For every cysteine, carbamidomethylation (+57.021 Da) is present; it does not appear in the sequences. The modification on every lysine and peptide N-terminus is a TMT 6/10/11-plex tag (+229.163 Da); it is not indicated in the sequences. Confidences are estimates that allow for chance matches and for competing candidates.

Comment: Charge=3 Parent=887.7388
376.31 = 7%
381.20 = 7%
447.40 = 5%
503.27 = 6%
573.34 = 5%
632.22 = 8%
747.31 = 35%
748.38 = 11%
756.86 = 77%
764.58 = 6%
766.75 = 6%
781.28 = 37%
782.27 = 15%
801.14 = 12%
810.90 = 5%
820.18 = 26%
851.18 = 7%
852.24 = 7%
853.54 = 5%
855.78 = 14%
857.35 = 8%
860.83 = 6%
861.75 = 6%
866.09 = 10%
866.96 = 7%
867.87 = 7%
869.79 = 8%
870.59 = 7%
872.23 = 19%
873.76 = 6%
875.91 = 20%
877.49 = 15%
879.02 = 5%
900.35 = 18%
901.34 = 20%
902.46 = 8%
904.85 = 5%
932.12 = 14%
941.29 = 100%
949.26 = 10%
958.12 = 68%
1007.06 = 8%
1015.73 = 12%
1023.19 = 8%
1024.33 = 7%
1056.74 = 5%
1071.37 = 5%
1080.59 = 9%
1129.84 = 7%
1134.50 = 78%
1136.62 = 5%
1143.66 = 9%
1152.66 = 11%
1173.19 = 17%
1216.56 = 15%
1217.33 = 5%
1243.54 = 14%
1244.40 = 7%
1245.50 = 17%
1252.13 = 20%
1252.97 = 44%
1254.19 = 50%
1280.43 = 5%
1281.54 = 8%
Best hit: SGEEDFESLASQFSDCSSAK + a sodium ion in place of a proton (+21.982 Da) (site open), 0.90
Source protein: Peptidyl-prolyl cis-trans isomerase NIMA-interacting 1 (PIN1, Q13526)
Residues: 98-117
Species: Homo sapiens
Ions assigned:
| m/z | ion |
|---|---|
| 376.31 | y1 |
| 447.40 | y2 |
| 503.27 | b3 |
| 632.22 | b4 |
| 747.31 | b5 |
| 748.38 | b5 13C |
| 781.28 | y5 |
| 782.27 | y5 13C |
| 810.90 | y13-H2O++ |
| 820.18 | y13++ or b13-H2O++ |
| 872.23 | b14++ |
| 900.35 | y6-H2O |
| 901.34 | y6-NH3 |
| 902.46 | y6-NH3 13C |
| 932.12 | b15-H2O++ |
| 941.29 | b15++ |
| 958.12 | y15++ |
| 1015.73 | y16++ |
| 1134.50 | b19-H2O++ or y8-H2O |
| 1143.66 | b19++ |
| 1152.66 | y8 |
| 1173.19 | y19++ |
| 1280.43 | y9 |

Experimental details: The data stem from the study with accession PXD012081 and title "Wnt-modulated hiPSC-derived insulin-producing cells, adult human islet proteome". The sample is from Homo sapiens. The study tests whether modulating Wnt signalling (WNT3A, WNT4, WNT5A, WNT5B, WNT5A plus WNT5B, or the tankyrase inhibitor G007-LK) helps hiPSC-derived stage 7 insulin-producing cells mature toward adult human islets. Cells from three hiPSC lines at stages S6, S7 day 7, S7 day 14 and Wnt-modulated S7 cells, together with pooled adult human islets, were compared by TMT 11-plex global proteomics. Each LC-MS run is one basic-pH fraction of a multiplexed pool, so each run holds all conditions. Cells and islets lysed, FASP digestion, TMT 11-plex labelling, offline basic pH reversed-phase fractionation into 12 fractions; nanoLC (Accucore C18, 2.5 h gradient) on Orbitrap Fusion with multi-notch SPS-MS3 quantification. Sample details: run type: fraction series; material: hiPSC-derived pancreatic endocrine cells and adult pancreatic islets (mixed in TMT pool); extract: basic pH reversed-phase peptide fraction. The sample was digested using trypsin. The spectra come from Orbitrap Fusion, and fragmentation was by CID. The fragment scans are low resolution (about ±0.5 m/z).